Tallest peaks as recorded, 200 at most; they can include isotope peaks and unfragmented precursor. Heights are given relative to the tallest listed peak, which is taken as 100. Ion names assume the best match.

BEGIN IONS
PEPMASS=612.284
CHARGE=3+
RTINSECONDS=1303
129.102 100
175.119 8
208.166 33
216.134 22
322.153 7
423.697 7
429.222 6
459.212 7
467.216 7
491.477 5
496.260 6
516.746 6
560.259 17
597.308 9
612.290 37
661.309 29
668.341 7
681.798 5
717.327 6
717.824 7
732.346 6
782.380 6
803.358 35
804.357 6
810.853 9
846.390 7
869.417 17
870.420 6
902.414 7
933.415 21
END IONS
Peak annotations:
y1	175.119
b2	216.134
y2	322.153
y7++	423.697
y3	459.212
y8++	467.216
y4-CH4SO	496.260
y9++	516.746
y4	560.259
y5-CH4SO	597.308
y5	661.309
y13++	681.798
y14++	717.327
y14++ 13C	717.824
y6	732.346
b9	803.358
b9 13C	804.357
y7	846.390
y8-CH4SO	869.417
y8-CH4SO 13C	870.420
b10	902.414
y8	933.415
Peptide candidates:
1) SKGEAGTGDVSNATTHM[Oxidation]R (confidence 99%)
Mods: oxidation on M17 | Elemental formula: C71H119N25O30S | Calculated monoisotopic mass: 1833.8275 Da | Intensity explained: 55% | Backbone bonds with an ion: 12 of 17 | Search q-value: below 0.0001 | From protein: Pyridoxal 5'-phosphate synthase subunit PdxS (pdxS, A0A9R0P088) | Location: 167-184 | Organism: Amycolatopsis mediterranei

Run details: The sample analysed here came from Amycolatopsis mediterranei S699. The sample: material: cells. Enzyme: trypsin. Instrument: Q Exactive.